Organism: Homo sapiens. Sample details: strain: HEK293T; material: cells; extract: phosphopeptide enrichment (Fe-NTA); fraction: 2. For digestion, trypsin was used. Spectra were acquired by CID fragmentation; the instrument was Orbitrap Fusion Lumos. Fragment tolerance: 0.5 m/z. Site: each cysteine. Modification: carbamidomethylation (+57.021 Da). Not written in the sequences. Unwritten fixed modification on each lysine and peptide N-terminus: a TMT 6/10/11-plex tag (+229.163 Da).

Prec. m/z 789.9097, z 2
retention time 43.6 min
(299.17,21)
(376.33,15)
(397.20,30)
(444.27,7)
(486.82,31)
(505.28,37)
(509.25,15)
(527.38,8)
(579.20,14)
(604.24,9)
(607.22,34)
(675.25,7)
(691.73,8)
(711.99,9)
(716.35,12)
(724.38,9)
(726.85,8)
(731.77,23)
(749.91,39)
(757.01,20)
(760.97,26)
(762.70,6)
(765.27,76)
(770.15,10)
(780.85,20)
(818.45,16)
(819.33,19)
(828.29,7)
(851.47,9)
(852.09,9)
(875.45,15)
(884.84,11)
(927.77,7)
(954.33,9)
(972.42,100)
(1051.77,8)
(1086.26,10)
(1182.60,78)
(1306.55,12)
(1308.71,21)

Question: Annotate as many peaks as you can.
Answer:
y1 376.33
b1 397.20
y7++ 486.82
y2 505.28
b3-H3PO4 509.25
a3 579.20
b3 607.22
precursor-H2O++ 780.85
y5 818.45
y6 875.45
y7 972.42
y9 1182.60

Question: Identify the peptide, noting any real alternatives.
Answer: S(ph)PLPGPSEEK
Est. probability: 99%